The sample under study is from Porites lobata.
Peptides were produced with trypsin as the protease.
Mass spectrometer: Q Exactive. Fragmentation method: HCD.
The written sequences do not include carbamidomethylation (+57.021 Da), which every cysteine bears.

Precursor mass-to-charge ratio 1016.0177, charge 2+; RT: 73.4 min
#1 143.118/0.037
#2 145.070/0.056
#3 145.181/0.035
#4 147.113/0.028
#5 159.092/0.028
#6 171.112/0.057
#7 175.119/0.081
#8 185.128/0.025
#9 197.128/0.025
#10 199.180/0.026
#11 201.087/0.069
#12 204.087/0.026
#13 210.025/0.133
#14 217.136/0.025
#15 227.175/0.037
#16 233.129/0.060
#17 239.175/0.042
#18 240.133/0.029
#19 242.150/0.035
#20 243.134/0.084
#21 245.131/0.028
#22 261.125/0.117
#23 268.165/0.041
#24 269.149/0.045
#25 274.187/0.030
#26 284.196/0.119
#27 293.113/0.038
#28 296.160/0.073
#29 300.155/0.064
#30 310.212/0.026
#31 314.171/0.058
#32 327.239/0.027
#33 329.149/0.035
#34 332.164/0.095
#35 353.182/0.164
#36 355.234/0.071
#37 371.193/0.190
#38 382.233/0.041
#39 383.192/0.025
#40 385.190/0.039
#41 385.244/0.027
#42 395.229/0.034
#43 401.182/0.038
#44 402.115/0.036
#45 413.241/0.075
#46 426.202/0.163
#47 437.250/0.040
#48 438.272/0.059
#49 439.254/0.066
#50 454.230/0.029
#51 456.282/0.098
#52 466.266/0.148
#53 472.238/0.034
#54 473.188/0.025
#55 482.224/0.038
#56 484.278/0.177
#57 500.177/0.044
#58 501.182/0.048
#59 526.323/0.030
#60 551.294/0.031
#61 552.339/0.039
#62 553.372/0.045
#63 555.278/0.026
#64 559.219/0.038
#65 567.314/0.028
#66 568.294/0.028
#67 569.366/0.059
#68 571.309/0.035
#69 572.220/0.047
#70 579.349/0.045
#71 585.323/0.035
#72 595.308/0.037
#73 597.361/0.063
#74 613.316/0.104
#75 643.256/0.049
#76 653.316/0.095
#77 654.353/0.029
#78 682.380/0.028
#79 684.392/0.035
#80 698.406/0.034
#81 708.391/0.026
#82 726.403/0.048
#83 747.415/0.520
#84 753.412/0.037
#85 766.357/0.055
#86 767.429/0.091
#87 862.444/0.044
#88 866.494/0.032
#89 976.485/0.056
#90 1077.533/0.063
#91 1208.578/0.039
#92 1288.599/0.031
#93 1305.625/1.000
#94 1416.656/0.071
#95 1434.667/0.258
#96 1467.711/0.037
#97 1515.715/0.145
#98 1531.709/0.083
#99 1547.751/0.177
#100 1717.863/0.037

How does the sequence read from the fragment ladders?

For the precursor at m/z 1016.0177 in charge state 2+, the neutral mass is 2030.021 Da.

y ladder (C-terminus first), start = water + proton (19.018):
y1 175.119: +156.101 = R
y2 274.187: +99.068 = V
y3 437.250: +163.063 = Y
y4 551.294: +114.044 = N
y6 747.415: +196.121 = a gap that fits P + V (order open)
y7 862.444: +115.029 = D
y8 976.485: +114.041 = N
y9 1077.533: +101.048 = T
y10 1208.578: +131.045 = M
y11 1305.625: +97.047 = P
y12 1434.667: +129.042 = E
y13 1547.751: +113.084 = L/I
y15 1717.863: +170.112 = a gap that fits A + V, or G + L/I (order open)
What remains between the final y ion and the whole peptide (MH+)? 313.17 = a gap (residues unknown)

In the b series, reading runs from the N-terminus and begins at a proton (1.007):
b2 201.087: +200.080 = a gap that fits A + E (order open)
b3 314.171: +113.084 = L/I
b4 371.193: +57.022 = G
b5 484.278: +113.085 = L/I
b6 597.361: +113.083 = L/I
b7 726.403: +129.042 = E

Reading, N- to C-terminus: {200.080}LGLLEPMTND{196.121}NYVR (unresolved stretches are given as masses). L stands for leucine or isoleucine, which have the same mass.

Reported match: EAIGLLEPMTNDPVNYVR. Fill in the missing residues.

200.080 = EA (calculated 200.080)
196.121 = PV (calculated 196.121)
Calculated mass 2030.014 Da; observed 2030.021 Da.

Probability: 99%
Peak identities: 175.12 [y1]; 274.19 [y2]; 437.25 [y3]; 551.29 [y4]; 747.42 [y6]; 862.44 [y7]; 976.49 [y8]; 1077.53 [y9]; 1208.58 [y10]; 1305.63 [y11]; 653.32 [y11^2+]; 1434.67 [y12]; 1547.75 [y13]; 1717.86 [y15]; 201.09 [b2]; 314.17 [b3]; 371.19 [b4]; 484.28 [b5]; 597.36 [b6]; 726.40 [b7]; 1288.60 [y11-NH3]; 1416.66 [y12-H2O]; 296.16 [b3-H2O]; 353.18 [b4-H2O]; 466.27 [b5-H2O]; 579.35 [b6-H2O]; 708.39 [b7-H2O]; 456.28 [a5]; 569.37 [a6]; 698.41 [a7]; 143.12 [internal IG-CO]; 171.11 [internal IG]; 185.13 [internal AI]; 197.13 [internal PV]; 199.18 [internal LL-CO]; 227.18 [internal LL]; 242.15 [internal AIG]; 243.13 [internal LE]; 284.20 [internal IGL]; 355.23 [internal AIGL]; 413.24 [internal GLLE]; 559.22 [internal PMTND]